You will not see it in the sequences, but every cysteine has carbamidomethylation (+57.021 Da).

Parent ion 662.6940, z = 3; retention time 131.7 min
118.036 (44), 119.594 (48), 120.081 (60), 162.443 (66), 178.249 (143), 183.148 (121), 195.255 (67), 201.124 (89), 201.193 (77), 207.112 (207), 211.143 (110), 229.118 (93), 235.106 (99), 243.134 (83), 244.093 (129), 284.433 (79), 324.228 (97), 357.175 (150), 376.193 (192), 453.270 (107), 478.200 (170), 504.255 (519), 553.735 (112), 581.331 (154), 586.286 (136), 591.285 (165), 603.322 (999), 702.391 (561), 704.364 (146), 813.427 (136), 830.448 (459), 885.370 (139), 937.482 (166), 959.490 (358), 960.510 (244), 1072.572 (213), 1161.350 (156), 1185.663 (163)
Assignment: SFQDILPLLEQVVQSNR
Probability: 99%
Mass error: +1.0 ppm
Bond coverage: 12 of 16
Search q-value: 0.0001
Cleavage: one end was not made by the enzyme
Order not shown by the fragments: S1-F2, Q3-D4, S15-R17
Matched peaks:
376.193 → y3
504.255 → y4
603.322 → y5
702.391 → y6
830.448 → y7
959.490 → y8
1072.572 → y9
1185.663 → y10
235.106 → b2
478.200 → b4
591.285 → b5
704.364 → b6
586.286 → y5-17
813.427 → y7-17
207.112 → a2
183.148 → internal LP-28
201.124 → internal DI-28
211.143 → internal LP
229.118 → internal DI
243.134 → internal LE
244.093 → internal QD
324.228 → internal ILP
357.175 → internal QDI
453.270 → internal PLLE
581.331 → internal PLLEQ
120.081 → imm. F

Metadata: The sample derives from Staphylococcus aureus. Digest: trypsin. Note that the instrument was Orbitrap Fusion Lumos.